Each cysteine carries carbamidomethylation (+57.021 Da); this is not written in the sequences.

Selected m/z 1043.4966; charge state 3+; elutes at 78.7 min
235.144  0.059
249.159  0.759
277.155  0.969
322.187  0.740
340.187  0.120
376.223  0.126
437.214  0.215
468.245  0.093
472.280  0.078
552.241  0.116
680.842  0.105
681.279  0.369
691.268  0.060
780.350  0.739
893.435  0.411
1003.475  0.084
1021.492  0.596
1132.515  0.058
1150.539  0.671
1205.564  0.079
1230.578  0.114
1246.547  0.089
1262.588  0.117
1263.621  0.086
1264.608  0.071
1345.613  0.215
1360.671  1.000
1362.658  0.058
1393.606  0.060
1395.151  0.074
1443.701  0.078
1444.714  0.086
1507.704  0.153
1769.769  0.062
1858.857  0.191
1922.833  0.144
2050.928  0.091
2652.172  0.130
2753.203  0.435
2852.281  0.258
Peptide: IYVTENGTSLKGENDM[Oxidation]PLEQIVEDDFR (near certain)
Modifications: oxidation on M16 | Molecular formula: C134H210N34O50S | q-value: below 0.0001 | Precursor neutral mass: 3127.468 Da | Order not shown by the fragments: I1-Y2, E5-L10, G12-D15, F26-R27
Explained peaks:
* 322.187 = y2+
* 437.214 = y3+
* 552.241 = y4+
* 681.279 = y5+
* 780.350 = y6+
* 893.435 = y7+
* 1021.492 = y8+
* 1150.539 = y9+
* 1263.621 = y10+
* 1360.671 = y11+
* 680.842 = y11++
* 1507.704 = y12+
* 1922.833 = y16+
* 2050.928 = y17+
* 2652.172 = y23+
* 2852.281 = y25+
* 277.155 = b2+
* 376.223 = b3+
* 1003.475 = y8-H2O+
* 1132.515 = y9-H2O+
* 1443.701 = y12-CH4SO+
* 1395.151 = b25-H2O++
* 249.159 = a2+
* 340.187 = internal PLE
* 468.245 = internal PLEQ
* 1444.714 = y12-CH4SO+ 13C

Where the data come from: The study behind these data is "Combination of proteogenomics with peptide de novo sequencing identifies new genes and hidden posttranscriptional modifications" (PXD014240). Sample origin: Sordaria macrospora. Conditions of this sample: strain: R19027 (wild type); genotype: wild type; genome: PRJNA391581; material: mycelium; time: 7 days; medium: BMM liquid medium; method: trypsin digestion, pH 8. The enzyme used for digestion was trypsin.